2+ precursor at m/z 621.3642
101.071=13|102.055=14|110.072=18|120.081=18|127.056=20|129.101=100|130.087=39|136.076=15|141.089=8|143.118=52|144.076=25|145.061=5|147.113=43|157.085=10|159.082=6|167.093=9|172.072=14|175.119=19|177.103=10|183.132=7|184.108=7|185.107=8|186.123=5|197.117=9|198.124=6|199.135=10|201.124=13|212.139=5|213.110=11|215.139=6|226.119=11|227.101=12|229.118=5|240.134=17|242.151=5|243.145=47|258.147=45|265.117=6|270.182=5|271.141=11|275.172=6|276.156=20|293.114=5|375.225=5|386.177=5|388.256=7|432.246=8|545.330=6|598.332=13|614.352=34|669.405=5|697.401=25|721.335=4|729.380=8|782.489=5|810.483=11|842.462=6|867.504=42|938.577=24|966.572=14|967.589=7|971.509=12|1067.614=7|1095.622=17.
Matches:
#1 GRD(+57.02)IVVLGVEK [35%]
#2 (+57.02)-GRDIVVLGVEK [20%]
The site of the modification is ambiguous.
Measured neutral mass: 1240.714 Da
Peak labels, taking the likeliest candidate: Imm-E (102.055), y1-18 (129.101), y1-17 (130.087), y1 (147.113), y2-18 (258.147), internal VLG (270.182), y2 (276.156), y3 (375.225), b3 (386.177), y4 (432.246), y5 (545.330), b5 (598.332), a6 (669.405), b6 (697.401), a7 (782.489), b7 (810.483), b8 (867.504), a9 (938.577), b9 (966.572), b10 (1095.622)

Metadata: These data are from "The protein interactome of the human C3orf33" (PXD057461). The analysed material came from Homo sapiens. Conditions of this sample: strain: U2OS; material: cells; genotype: stable expression of 3xFlag-tagged C3orf33; treatment: anti-Flag affinity purification; medium: DMEM high glucose with 10% FBS; extract: anti-Flag bead eluate (3xFlag peptide competition). The proteins were cleaved with trypsin. The measurements were made on Q Exactive.